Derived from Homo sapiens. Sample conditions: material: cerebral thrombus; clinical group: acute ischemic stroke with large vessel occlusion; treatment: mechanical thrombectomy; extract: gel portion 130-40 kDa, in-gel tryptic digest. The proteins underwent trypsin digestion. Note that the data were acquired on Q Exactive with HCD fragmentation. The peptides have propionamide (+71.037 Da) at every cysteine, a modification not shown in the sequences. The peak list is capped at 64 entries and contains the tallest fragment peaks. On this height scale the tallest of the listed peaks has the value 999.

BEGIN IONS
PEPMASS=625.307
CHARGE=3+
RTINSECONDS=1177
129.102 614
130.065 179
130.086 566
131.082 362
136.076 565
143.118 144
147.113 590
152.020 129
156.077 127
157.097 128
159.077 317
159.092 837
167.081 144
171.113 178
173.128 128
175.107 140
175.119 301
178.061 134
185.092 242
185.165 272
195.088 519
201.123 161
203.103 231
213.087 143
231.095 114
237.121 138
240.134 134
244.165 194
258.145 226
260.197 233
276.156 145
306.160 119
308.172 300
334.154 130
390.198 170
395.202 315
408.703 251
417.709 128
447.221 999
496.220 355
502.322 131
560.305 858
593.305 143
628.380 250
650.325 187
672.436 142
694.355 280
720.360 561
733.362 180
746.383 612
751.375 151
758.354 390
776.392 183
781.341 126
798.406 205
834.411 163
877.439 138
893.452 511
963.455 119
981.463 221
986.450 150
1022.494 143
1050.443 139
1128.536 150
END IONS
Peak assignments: 147.113 = y1 +K; 276.156 = y2 +E; 390.198 = y3 +N; 447.221 = y4 +G; 560.305 = y5 +L; 746.383 = y6 +W; 893.452 = y7 +F; 1022.494 = y8 +E; 195.088 = b2 +GH; 308.172 = b3 +L; 395.202 = b4 +S; 593.305 = b6 +PT; 650.325 = b7 +G; 751.375 = b8 +T; 981.463 = b10 +TE; 1128.536 = b11 +F; 129.102 = y1-H2O; 130.086 = y1-NH3; 258.145 = y2-H2O; 733.362 = b8-H2O; 834.411 = b9-H2O; 417.709 = b9-H2O++; 963.455 = b10-H2O; 131.082 = internal TG-CO; 143.118 = internal LG-CO; 157.097 = internal SP-CO; 159.077 = internal TG; 167.081 = internal SP-H2O; 171.113 = internal LG; 173.128 = internal LS-CO; 175.107 = internal TT-CO; 185.092 = internal SP; 201.123 = internal LS; 203.103 = internal TT; 213.087 = internal TE-H2O; 231.095 = internal TE; 306.160 = internal FW-CO; 334.154 = internal FW; 159.092 = immonium W
Putative peptide: GHLSPTGTTEFWLGNEK (99%)
Mods: none
Chemical formula: C84H124N22O27
Explained intensity: 67%
Bond coverage: 14 of 16
Protein match: Fibrinogen gamma chain (FGG, P02679)
Residues: 242-258
Organism: Homo sapiens
Precursor neutral mass: 1872.899 Da
Cleavage: one end was not made by the enzyme
Stretches of unproven order: G1-H2, P5-T6